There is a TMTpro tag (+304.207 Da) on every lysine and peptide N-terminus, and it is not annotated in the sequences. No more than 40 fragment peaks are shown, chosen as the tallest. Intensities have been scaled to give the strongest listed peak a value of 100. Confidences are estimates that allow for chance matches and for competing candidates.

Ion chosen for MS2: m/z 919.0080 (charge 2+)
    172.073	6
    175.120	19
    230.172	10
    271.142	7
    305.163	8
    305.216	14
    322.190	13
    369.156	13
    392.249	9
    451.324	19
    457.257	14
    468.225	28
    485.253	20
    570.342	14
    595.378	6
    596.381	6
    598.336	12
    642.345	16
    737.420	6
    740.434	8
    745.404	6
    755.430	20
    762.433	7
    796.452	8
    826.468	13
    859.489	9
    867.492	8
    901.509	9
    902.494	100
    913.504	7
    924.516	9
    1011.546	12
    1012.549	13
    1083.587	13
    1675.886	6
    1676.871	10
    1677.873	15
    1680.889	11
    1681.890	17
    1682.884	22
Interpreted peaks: b_4+ = 755.43, y_1+ = 451.32, b_3+ = 642.35, whole tag = 305.22, y_9+ isotope = 1012.55, b_5+ = 826.47, y_9+ = 1011.55, y_11++ = 598.34, b_1+ = 392.25, y_8+ = 924.52, y_7+ = 867.49, y_6+ = 796.45, b_6+ = 913.50, y_3+ = 595.38, b_4-H2O+ = 737.42
Potential peptides:
1. SYSLASGAGGSGSK, probability 0.99
Modified residues: only the fixed ones | Chemical formula: C66[13C]14H131N17[15N]4O27 | Calculated monoisotopic mass: 1835.9874 Da | Precursor mass error: +7.6 ppm | Cleavages seen: 9 of 13 | From protein: Ras-related protein Rab-40C (Rab40c, Q8VHQ4) | Organism: Mus musculus | Observed mass: 1836.001 Da | Residues whose order the peaks leave open: Y2-S3, G9-S11, G12-S13

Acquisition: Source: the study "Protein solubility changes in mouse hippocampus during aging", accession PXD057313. Organism: Mus musculus. Hippocampal tissue fractions run on short gels, in-gel trypsin digestion, TMT18-plex labelling, pooled, basic pH RP fractionation, nano C18 90 min gradient LC-MS/MS on Orbitrap Exploris 480, data-dependent HCD. Experimental condition: run type: fraction series; material: hippocampus; fraction: 1. Cleavage enzyme: trypsin. Setup: Orbitrap Exploris 480, HCD.